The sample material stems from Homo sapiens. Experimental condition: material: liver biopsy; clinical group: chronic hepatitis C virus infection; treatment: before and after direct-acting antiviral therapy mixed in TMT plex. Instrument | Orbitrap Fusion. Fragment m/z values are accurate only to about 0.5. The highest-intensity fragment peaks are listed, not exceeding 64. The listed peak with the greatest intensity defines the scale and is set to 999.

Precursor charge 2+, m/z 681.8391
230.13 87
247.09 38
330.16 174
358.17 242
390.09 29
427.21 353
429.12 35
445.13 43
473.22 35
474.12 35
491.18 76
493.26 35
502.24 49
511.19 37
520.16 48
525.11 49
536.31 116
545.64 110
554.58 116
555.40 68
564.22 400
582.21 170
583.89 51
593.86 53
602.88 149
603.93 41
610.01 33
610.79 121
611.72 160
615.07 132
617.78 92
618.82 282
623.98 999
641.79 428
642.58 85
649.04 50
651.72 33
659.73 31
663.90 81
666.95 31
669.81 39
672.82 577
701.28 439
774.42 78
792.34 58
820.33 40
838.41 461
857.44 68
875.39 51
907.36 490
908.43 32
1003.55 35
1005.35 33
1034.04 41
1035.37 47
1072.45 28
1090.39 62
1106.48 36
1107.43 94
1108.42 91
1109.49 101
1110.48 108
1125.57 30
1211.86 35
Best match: (+229.16)-QS(+79.97)HPLTQSR (confident, 98%)
Modifications: a TMT 6/10/11-plex tag on the N-terminus and phosphorylation on S2; Monoisotopic mass: 1361.6656 Da; Error: -1.4 ppm; Backbone bonds with an ion: 5 of 8; From protein: Tensin-1 (TNS1, Q9HBL0); Organism: Homo sapiens; Stretches of unproven order: P4-L5, Q7-R9
What each peak is: parent-H2O^2+ 672.82, y(8)-H3PO4 907.36, y(7) 838.41, y(6) 701.28, b(3)-H3PO4 564.22, b(2)-H3PO4 427.21, b(1) 358.17, a(1) 330.16, b(8)-H3PO4^2+ 545.64, b(5)-H3PO4 774.42, y(4) 491.18, b(8)-H3PO4 1090.39, b(6)-H3PO4 875.39, b(2) 525.11, b(7)-H3PO4^2+ 502.24, y(7)-H2O 820.33, y(4)-H2O 473.22, b(7)-H3PO4 1003.55, y(8) 1005.35, y(8)-H3PO4 iso1 908.43, y(3) 390.09